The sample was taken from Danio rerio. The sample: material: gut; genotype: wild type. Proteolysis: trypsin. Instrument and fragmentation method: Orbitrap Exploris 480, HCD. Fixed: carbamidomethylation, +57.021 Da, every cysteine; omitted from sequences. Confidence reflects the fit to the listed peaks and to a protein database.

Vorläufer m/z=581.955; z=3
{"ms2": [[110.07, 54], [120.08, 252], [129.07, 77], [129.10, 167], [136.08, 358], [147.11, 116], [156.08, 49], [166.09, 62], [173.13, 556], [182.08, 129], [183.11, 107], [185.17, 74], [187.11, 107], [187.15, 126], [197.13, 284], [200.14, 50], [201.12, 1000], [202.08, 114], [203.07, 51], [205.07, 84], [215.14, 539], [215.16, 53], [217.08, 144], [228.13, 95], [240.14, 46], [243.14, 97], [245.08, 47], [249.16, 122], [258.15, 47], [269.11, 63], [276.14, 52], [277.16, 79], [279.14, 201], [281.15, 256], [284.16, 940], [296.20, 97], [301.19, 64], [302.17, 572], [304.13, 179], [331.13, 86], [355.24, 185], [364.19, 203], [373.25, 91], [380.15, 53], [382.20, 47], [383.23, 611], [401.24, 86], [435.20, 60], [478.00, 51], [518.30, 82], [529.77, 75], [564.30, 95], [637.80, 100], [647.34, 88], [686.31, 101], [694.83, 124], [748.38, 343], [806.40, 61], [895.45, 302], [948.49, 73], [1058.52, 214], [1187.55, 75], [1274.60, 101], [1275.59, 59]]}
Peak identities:
147.11	y1+ +K
518.30	y4+ +DQK
647.34	y5+ +E
748.38	y6+ +T
895.45	y7+ +F
1058.52	y8+ +Y
529.77	y8++
1187.55	y9+ +E
1274.60	y10+ +S
637.80	y10++
694.83	y11++ +N
243.14	b2+ +EI
129.10	y1-H2O+
686.31	y11-NH3++
215.14	a2+
331.13	internal NSE
380.15	internal SEY
120.08	F immonium
136.08	Y immonium
Sequence: EIINSEYFTEDQKK, probability 99%
Mods: none
Explained intensity: 30%
Cleavages seen: 10 of 13
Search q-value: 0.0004
Taxon: Danio rerio
Measured neutral mass: 1742.843 Da
Termini: one end was not made by the enzyme
Residues whose order the peaks leave open: E1-I2, D11-K13